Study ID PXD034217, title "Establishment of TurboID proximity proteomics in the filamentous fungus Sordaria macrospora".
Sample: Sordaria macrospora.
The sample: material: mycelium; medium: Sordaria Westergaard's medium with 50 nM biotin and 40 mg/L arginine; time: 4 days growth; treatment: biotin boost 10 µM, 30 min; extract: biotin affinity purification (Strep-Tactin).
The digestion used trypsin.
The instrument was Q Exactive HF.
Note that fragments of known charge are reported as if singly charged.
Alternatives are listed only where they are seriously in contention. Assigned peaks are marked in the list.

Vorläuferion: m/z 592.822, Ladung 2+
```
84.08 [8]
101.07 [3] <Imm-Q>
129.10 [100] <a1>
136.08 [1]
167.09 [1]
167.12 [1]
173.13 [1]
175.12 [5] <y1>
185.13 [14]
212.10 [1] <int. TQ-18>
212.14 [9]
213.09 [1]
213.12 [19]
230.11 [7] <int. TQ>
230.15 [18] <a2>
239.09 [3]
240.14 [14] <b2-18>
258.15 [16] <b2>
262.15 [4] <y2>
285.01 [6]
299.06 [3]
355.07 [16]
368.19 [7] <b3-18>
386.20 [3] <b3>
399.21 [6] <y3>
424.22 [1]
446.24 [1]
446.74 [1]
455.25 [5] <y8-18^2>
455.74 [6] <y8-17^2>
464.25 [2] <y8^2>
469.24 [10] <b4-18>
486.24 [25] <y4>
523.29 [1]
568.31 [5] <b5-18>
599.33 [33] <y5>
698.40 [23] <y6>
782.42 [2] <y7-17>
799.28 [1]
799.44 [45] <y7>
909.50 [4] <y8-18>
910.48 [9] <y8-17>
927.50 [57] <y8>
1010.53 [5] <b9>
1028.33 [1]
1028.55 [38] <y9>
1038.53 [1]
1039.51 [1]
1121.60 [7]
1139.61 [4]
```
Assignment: (+57.02)-VTQTVLSHSR
Probability correct: 75%
Other possibilities: n/a
Neutral mass: 1183.629 Da